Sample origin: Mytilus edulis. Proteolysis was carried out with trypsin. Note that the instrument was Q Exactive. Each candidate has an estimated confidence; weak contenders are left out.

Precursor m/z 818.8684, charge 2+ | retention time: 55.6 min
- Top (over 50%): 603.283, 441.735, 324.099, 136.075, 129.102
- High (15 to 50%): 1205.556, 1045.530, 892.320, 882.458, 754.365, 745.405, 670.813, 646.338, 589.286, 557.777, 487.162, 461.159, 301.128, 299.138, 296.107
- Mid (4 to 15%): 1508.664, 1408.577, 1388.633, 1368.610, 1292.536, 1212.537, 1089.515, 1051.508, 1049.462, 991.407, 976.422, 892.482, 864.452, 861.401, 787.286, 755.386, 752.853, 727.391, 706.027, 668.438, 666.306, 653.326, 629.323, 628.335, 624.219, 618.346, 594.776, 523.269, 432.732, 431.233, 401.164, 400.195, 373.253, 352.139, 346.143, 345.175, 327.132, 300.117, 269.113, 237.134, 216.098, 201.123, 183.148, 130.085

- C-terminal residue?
  Serine (S)

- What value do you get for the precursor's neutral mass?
  From (m/z − 1.00728) × 2 we get 1635.722 Da.

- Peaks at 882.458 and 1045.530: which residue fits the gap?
  For a gap of 163.072, the match is tyrosine (Y), with residue mass 163.063.

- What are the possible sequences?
  KTDTTVVHYC(cam)YYS (confident)

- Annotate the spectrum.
  y2 = 269.113 | y6 = 892.320 | y7 = 991.407 | y10 = 1292.536 | b3 = 345.175 | b6 = 646.338 | b7 = 745.405 | b8 = 882.458 | b8++ = 441.735 | b9 = 1045.530 | b9++ = 523.269 | b10 = 1205.556 | b10++ = 603.283 | b11 = 1368.610 | b6-H2O = 628.335 | b6-NH3 = 629.323 | b7-H2O = 727.391 | b8-H2O = 864.452 | b8-H2O++ = 432.732 | b10-NH3++ = 594.776 | a6 = 618.346 | int(TV) = 201.123 | int(VH) = 237.134 | int(YC(cam)-CO) = 296.107 | int(YY-CO) = 299.138 | int(HY) = 301.128 | int(YC(cam)) = 324.099 | int(YY) = 327.132 | int(VHY) = 400.195 | int(HYC(cam)) = 461.159 | int(YC(cam)Y) = 487.162 | int(HYC(cam)Y) = 624.219 | imm Y = 136.075

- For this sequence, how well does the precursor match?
  The error is -1.0 ppm relative to the theoretical m/z of 818.8692.